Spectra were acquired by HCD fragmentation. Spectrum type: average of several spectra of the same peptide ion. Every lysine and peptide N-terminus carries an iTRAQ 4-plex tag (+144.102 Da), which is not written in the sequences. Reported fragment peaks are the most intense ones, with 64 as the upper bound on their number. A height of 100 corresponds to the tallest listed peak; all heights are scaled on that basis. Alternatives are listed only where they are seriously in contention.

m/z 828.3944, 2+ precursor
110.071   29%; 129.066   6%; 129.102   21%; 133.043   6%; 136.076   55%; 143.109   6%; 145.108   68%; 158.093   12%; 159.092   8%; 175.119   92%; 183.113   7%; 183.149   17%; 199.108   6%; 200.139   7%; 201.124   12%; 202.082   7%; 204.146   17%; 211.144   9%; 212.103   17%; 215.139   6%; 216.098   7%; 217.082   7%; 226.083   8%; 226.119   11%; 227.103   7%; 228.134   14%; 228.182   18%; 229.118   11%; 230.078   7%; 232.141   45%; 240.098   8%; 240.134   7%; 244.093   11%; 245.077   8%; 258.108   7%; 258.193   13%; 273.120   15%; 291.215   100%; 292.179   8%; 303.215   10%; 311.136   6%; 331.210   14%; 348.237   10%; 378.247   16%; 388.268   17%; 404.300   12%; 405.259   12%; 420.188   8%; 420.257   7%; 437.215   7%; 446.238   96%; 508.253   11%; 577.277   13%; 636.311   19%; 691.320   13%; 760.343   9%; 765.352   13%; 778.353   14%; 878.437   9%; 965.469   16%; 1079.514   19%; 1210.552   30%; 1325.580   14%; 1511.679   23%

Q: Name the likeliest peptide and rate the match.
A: SVDMNSIEQAFDR
Est. probability: 99%

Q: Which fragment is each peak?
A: 145.108 (intact tag); 158.093 (y1-NH3); 175.119 (y1); 183.113 (int. SI-H2O); 201.124 (int. SI); 202.082 (int. NS); 204.146 (a1); 232.141 (b1); 240.098 (int. EQ-H2O); 258.108 (int. EQ); 273.120 (y2-NH3); 303.215 (a2); 331.210 (b2); 420.188 (y3-NH3); 437.215 (y3); 446.238 (b3); 508.253 (y4); 577.277 (b4); 636.311 (y5); 691.320 (b5); 760.343 (b6-H2O); 765.352 (y6); 778.353 (b6); 878.437 (y7); 965.469 (y8); 1079.514 (y9); 1210.552 (y10); 1325.580 (y11)

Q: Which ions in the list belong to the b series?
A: b1, b2, b3, b4, b5 and b6.